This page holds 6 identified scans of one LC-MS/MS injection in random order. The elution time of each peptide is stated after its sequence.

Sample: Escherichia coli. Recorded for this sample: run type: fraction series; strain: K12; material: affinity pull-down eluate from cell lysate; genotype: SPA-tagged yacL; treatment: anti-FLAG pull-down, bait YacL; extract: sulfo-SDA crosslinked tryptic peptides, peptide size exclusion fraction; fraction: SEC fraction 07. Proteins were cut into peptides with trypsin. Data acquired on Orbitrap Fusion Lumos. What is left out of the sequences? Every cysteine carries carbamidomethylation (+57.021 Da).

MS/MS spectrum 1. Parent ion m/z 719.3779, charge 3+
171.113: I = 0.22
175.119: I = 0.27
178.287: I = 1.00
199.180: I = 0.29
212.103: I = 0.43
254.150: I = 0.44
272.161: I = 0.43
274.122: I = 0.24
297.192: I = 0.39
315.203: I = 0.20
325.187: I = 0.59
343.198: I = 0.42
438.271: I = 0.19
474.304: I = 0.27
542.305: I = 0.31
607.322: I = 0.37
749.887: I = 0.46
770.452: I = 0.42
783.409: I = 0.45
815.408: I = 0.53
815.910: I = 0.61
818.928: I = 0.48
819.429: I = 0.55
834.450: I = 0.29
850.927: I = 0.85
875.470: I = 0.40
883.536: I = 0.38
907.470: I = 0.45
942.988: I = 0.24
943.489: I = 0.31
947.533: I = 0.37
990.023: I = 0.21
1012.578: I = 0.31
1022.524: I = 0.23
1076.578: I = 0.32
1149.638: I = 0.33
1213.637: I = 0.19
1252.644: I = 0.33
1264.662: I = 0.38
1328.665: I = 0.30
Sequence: LGTALAMAVDHEINM[Oxidation]VSLVR
Assignment confidence: 99%
Peaks accounted for: b2+ at 171.113, y1+ at 175.119, b3-H2O+ at 254.150, b3+ at 272.161, int. AMA at 274.122, a4+ at 315.203, b4-H2O+ at 325.187, b4+ at 343.198, b5-H2O+ at 438.271, y4+ at 474.304, y10++ at 607.322, y13++ at 749.887, y7-CH4SO+ at 770.452, y14-CH4SO++ at 783.409, y14++ at 815.408, y14++ M+1 at 815.910, y15-CH4SO++ at 818.928, y15-CH4SO++ M+1 at 819.429, y7+ at 834.450, y15++ at 850.927, y16-CH4SO++ at 875.470, y8-CH4SO+ at 883.536, y16++ at 907.470, y17++ at 942.988, b10+ at 943.489, y8+ at 947.533, y9-CH4SO+ at 1012.578, y9+ at 1076.578, y10-CH4SO+ at 1149.638, y10+ at 1213.637, y11-CH4SO+ at 1264.662, y11+ at 1328.665
RT: 54.0 min

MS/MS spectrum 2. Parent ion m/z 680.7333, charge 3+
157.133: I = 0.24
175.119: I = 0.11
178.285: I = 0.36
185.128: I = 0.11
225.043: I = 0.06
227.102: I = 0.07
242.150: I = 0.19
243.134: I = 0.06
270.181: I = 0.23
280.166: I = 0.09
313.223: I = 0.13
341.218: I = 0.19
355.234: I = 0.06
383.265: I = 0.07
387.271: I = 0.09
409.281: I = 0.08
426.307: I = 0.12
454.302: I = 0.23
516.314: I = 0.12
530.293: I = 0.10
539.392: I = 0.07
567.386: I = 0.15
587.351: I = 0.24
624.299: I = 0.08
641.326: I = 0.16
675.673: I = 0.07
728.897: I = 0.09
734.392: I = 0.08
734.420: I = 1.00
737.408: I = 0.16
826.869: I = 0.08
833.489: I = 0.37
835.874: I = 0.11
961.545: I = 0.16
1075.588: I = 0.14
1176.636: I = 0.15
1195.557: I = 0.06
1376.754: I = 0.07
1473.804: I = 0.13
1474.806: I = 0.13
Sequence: AIGVLLPSLTNQVFAEVLR
Assignment confidence: 99%
Peaks accounted for: a2+ at 157.133, y1+ at 175.119, b2+ at 185.128, b3+ at 242.150, int. IGV at 270.181, a4+ at 313.223, b4+ at 341.218, int. IGVL at 383.265, y3+ at 387.271, a5+ at 426.307, b5+ at 454.302, y4+ at 516.314, a6+ at 539.392, b6+ at 567.386, y5+ at 587.351, int. PSLTNQ at 641.326, y13-NH3++ at 728.897, y6+ at 734.420, y13++ at 737.408, y7+ at 833.489, y8+ at 961.545, y9+ at 1075.588, y10+ at 1176.636, y12+ at 1376.754, y13+ at 1473.804, y13+ M+1 at 1474.806
RT: 83.8 min

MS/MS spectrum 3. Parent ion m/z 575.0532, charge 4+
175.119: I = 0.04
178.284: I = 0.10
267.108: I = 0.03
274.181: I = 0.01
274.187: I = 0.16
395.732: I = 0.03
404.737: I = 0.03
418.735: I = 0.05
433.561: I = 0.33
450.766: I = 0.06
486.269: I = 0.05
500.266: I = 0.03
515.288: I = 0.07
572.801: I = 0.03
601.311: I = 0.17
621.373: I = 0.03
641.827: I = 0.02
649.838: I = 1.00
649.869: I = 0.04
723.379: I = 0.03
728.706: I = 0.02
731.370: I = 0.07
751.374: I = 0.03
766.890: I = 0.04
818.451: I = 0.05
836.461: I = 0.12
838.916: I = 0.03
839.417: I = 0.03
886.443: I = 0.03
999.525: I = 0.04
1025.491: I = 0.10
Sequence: IKHEIGSAYPGDEVREIEVR
Assignment confidence: 99%
Peaks accounted for: y1+ at 175.119, int. HE at 267.108, y2+ at 274.187, b8++ at 418.735, y11+++ at 433.561, y7++ at 450.766, b9++ at 500.266, y8++ at 515.288, y9++ at 572.801, y10++ at 601.311, b5+ at 621.373, y11++ at 649.838, y19+++ at 728.706, y12++ at 731.370, y13++ at 766.890, b8-H2O+ at 818.451, b8+ at 836.461, y15++ at 838.916, y15++ M+1 at 839.417, b9+ at 999.525
RT: 21.8 min

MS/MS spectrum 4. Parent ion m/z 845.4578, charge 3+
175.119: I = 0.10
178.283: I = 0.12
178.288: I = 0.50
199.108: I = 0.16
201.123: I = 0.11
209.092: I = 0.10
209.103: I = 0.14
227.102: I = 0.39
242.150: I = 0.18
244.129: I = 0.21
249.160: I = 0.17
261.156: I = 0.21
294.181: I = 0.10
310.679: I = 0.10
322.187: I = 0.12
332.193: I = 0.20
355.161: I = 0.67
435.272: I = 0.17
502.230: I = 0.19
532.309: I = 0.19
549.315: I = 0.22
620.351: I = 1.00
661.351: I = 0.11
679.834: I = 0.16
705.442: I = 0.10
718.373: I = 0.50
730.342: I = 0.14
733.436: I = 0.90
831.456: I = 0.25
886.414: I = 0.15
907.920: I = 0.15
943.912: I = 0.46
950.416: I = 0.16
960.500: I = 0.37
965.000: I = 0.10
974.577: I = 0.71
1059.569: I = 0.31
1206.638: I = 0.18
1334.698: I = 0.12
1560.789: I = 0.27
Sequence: HALLNAILQPEQFVEIGESLANK
Assignment confidence: 99%
Peaks accounted for: int. PE-CO at 199.108, int. SL at 201.123, int. PE-H2O at 209.092, b2+ at 209.103, int. PE at 227.102, int. LQ at 242.150, y2-NH3+ at 244.129, y2+ at 261.156, b6++ at 310.679, b3+ at 322.187, y3+ at 332.193, int. QPE at 355.161, b4+ at 435.272, int. PEQF at 502.230, y5+ at 532.309, b5+ at 549.315, b6+ at 620.351, y6+ at 661.351, a7+ at 705.442, y7+ at 718.373, int. PEQFVE at 730.342, b7+ at 733.436, y8+ at 831.456, y9+ at 960.500, b9+ at 974.577, y10+ at 1059.569, y11+ at 1206.638, y12+ at 1334.698, y14+ at 1560.789
RT: 71.7 min

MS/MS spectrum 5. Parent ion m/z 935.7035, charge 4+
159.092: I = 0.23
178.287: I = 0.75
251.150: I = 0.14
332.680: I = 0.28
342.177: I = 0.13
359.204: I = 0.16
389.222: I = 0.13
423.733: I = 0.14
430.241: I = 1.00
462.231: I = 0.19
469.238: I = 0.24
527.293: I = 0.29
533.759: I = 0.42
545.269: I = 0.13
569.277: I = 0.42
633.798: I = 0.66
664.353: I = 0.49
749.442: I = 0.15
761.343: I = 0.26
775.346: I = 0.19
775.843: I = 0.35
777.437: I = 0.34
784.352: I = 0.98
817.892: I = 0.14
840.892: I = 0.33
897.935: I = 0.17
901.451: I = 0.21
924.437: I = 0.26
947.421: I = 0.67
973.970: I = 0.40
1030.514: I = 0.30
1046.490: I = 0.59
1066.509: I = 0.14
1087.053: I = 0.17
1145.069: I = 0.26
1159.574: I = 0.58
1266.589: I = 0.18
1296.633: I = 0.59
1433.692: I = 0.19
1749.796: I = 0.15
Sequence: QRLEHLCEAEWDLLVVDEAHHLVWSEDAPSR
Assignment confidence: 90%
Other candidates: RQLEHLCEAEWDLLVVDEAHHLVWSEDAPSR (5%)
The peaks leave doubt about the order of one residue pair.
Peaks accounted for, taking the likeliest candidate: imm(W) at 159.092, int. HL at 251.150, b5++ at 332.680, y3-NH3+ at 342.177, y3+ at 359.204, b6++ at 389.222, y4+ at 430.241, b7++ at 469.238, b4+ at 527.293, b8++ at 533.759, y5+ at 545.269, b9++ at 569.277, b10++ at 633.798, b5+ at 664.353, a6+ at 749.442, y7+ at 761.343, b12-H2O++ at 775.346, b12-NH3++ at 775.843, b6+ at 777.437, b12++ at 784.352, b13++ at 840.892, y16++ at 924.437, y8+ at 947.421, y17++ at 973.970, y18++ at 1030.514, y9+ at 1046.490, b8+ at 1066.509, y19++ at 1087.053, y10+ at 1159.574, b10+ at 1266.589, y11+ at 1296.633, y12+ at 1433.692
RT: 52.9 min

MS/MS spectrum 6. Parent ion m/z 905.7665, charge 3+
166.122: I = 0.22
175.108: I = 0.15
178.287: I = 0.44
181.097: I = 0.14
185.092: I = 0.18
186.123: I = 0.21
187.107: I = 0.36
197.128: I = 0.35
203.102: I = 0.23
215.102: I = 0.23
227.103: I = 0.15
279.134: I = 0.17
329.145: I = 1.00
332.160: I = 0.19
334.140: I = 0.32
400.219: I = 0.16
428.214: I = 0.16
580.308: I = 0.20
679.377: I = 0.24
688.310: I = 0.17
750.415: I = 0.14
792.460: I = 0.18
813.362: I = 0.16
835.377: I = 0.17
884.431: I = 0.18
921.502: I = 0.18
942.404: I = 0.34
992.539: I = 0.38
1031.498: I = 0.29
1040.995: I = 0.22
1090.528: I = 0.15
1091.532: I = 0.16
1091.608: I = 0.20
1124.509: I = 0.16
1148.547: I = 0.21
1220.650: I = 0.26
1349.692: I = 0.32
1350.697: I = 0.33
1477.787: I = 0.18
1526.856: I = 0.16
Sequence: TTFADVAGCDEAKEEVAELVEYLR
Assignment confidence: 99%
Peaks accounted for: a2+ at 175.108, b2-H2O+ at 185.092, b2+ at 203.102, b3-H2O+ at 332.160, int. FAD at 334.140, y4+ at 580.308, y5+ at 679.377, y6+ at 792.460, y7+ at 921.502, y8+ at 992.539, y18++ at 1040.995, y19++ at 1090.528, y9+ at 1091.608, b21-NH3++ at 1124.509, y10+ at 1220.650, y11+ at 1349.692, y11+ M+1 at 1350.697, y12+ at 1477.787
RT: 72.6 min